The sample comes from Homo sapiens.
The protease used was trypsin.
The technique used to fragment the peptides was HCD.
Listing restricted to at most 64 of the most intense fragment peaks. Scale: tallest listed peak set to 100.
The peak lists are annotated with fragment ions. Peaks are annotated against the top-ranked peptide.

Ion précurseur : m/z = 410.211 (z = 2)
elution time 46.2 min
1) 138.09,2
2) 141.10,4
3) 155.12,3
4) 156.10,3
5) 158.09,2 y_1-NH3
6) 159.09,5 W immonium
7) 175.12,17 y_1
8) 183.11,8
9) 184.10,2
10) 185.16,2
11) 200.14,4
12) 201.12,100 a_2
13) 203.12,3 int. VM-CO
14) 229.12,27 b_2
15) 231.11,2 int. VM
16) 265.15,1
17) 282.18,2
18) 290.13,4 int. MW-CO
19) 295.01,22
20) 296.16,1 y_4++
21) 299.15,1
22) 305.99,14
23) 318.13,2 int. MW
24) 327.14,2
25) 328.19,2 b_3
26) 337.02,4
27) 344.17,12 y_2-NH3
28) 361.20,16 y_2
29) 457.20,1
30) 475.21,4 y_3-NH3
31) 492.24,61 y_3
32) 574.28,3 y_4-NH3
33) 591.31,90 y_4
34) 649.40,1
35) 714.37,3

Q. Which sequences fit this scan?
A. N(deam)LVMWR (95%)

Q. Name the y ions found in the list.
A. y1, y2, y3 and y4.

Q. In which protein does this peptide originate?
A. ER membrane protein complex subunit 9 (EMC9, Q9Y3B6), residues 146 to 151.

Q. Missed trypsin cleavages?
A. No missed sites.

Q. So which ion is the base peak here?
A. m/z 201.12 represents a_2, namely the first 2 residues (NL), charge 1+, minus CO.